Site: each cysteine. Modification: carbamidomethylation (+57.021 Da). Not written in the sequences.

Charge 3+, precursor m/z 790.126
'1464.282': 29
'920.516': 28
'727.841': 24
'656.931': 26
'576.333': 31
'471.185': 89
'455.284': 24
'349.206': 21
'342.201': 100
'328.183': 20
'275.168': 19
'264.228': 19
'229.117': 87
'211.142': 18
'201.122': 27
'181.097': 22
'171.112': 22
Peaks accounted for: {"y3 +TTK": 349.21, "y6 +GGI": 576.33, "b2 +DI": 229.12, "b3 +L": 342.20, "b4 +L": 455.28, "a2": 201.12, "int(LG)": 171.11, "int(PL)": 211.14, "int(LDV)": 328.18}
Peptide: DILLLDVTPLSLGVETLGGITTK [0.60]

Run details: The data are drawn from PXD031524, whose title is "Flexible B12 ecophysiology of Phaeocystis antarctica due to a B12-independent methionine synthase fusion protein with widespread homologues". The origin of the sample is Phaeocystis antarctica. The proteins underwent trypsin digestion. Note that the instrument was Q Exactive.